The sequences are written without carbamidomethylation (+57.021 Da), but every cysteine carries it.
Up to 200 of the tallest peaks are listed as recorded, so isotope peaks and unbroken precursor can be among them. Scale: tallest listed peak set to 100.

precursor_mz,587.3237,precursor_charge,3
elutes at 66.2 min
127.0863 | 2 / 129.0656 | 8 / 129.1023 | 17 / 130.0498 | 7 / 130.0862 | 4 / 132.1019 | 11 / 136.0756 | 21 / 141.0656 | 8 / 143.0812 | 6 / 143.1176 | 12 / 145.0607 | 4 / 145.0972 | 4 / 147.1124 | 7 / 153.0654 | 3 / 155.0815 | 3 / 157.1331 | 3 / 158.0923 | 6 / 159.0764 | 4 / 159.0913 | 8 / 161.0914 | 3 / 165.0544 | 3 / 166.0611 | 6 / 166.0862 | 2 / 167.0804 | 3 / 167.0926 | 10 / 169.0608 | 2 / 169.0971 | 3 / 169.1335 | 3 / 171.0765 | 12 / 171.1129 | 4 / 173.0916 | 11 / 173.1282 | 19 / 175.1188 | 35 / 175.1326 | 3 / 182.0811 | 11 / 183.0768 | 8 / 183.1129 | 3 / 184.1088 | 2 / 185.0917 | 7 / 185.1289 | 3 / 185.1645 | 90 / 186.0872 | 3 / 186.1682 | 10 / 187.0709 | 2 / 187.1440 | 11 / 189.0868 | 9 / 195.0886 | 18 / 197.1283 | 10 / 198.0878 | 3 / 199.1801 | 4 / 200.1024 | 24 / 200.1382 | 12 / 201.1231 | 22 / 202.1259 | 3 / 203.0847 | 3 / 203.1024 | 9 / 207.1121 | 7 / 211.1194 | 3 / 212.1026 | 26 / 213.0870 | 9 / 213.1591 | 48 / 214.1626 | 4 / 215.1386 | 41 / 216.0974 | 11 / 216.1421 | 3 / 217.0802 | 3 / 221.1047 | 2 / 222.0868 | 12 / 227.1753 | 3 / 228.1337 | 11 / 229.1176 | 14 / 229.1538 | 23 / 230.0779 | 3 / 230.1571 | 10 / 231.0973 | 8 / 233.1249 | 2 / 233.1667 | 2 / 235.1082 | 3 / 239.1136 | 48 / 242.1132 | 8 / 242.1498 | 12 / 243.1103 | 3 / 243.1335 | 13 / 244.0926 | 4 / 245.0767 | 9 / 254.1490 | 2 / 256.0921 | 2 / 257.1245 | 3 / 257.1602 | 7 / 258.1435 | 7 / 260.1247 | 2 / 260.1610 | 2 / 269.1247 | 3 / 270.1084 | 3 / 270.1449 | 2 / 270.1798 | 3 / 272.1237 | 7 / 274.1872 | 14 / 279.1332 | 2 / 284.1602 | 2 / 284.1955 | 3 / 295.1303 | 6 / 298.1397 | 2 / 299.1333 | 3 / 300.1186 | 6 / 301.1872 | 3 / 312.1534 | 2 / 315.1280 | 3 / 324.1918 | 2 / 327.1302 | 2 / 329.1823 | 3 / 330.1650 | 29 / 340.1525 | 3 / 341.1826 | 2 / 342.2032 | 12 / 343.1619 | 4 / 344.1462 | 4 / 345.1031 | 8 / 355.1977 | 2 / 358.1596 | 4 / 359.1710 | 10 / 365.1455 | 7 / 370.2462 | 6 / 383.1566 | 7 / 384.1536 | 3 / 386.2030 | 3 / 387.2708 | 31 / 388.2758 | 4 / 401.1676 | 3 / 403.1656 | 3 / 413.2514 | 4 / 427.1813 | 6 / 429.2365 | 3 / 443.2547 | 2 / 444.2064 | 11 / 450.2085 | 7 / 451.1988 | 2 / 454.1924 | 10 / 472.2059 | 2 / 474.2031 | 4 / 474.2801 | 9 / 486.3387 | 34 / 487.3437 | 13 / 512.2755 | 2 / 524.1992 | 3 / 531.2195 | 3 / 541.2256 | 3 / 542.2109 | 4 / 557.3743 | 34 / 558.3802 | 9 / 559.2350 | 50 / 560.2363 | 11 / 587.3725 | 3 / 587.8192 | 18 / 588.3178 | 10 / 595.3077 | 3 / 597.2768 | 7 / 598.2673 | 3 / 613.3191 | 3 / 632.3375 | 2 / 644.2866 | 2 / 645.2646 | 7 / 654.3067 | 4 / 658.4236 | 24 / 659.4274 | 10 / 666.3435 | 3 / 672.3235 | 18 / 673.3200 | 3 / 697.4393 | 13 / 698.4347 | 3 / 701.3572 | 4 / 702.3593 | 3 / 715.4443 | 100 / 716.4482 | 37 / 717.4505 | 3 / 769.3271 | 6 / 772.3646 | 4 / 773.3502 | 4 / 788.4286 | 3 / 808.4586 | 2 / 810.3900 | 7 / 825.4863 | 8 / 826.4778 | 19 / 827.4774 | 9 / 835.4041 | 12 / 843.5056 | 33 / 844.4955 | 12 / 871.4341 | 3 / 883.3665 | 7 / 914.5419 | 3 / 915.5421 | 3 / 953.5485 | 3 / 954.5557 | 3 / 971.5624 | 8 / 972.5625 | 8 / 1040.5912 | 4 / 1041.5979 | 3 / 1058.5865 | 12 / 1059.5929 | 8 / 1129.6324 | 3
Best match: LVETSTASGAQGTAVLVR
Est. probability: 99%
Elemental formula: C74H130N22O27 | Theoretical neutral mass: 1758.9476 Da | Intensity explained: 41% | Protein's organism: Danio rerio | Neutral mass: 1758.949 Da | Residues whose order the peaks leave open: L1-V2, T4-T6
What each peak is: 715.44 = y7 | 185.16 = a2 | 213.16 = b2 | 716.45 = y7 isotope | 175.12 = y1 | 486.34 = y4 | 557.37 = y5 | 843.51 = y8 | 387.27 = y3 | 330.17 = int VET | 658.42 = y6 | 826.48 = y8-NH3 | 274.19 = y2 | 697.44 = y7-H2O | 487.34 = y4 isotope | 342.20 = b3 | 1058.59 = y11 | 216.10 = int ASG | 186.17 = a2 isotope | 659.43 = y6 isotope | 827.48 = y8-NH3 isotope | 558.38 = y5 isotope | 242.11 = int STA-H2O | 825.49 = y8-H2O | 972.56 = y10 isotope | 971.56 = y10 | 1059.59 = y11 isotope | 257.16 = y2-NH3 | 158.09 = y1-NH3 | 370.25 = y3-NH3 | 388.28 = y3 isotope | 1040.59 = y11-H2O | 413.25 = y8-H2O++ | 214.16 = b2 isotope | 1129.63 = y12 | 329.18 = int GTAV | 613.32 = b6-H2O | 954.56 = y10-H2O isotope | 1041.60 = y11-H2O isotope | 953.55 = y10-H2O | 914.54 = y9 | 257.12 = int GAQ | 717.45 = y7 2nd isotope | 284.20 = int AVL | 198.09 = int ASG-H2O | 260.12 = int STA | 324.19 = b3-H2O | 312.15 = int VET-H2O | 512.28 = b5-H2O

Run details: This one is from Danio rerio. Recorded for this sample: material: whole larvae; time: 6 days post fertilization. Proteins were digested with trypsin. What were the spectra measured on? Q Exactive.